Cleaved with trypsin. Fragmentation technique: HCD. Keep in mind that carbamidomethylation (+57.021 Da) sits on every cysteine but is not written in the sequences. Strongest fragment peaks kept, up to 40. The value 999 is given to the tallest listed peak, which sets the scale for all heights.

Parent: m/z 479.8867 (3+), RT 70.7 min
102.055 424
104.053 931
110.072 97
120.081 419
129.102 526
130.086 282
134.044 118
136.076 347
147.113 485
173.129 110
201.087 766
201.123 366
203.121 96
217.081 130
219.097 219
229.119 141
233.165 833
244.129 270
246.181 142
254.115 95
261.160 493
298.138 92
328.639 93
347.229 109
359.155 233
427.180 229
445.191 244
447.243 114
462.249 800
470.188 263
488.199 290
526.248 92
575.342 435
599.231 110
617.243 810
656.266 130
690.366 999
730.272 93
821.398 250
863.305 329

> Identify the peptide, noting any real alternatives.
KDDEEMDIDTVK [0.99]

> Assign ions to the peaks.
* 102.055 = imm. E
* 104.053 = imm. M
* 129.102 = y(1)-H2O
* 130.086 = y(1)-NH3
* 147.113 = y(1)
* 173.129 = TV-CO internal
* 201.123 = TV internal
* 217.081 = DT internal
* 229.119 = DI internal
* 244.129 = b(2)
* 246.181 = y(2)
* 347.229 = y(3)
* 359.155 = b(3)
* 445.191 = DIDT internal
* 462.249 = y(4)
* 470.188 = b(4)-H2O
* 488.199 = b(4)
* 575.342 = y(5)
* 599.231 = b(5)-H2O
* 617.243 = b(5)
* 690.366 = y(6)
* 730.272 = b(6)-H2O
* 821.398 = y(7)
* 863.305 = b(7)

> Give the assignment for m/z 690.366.
Peak m/z 690.366 -> y(6): the last 6 residues (DIDTVK), charge 1+.

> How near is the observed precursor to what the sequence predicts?
The calculated m/z comes out at 479.8853, for an error of +2.9 ppm.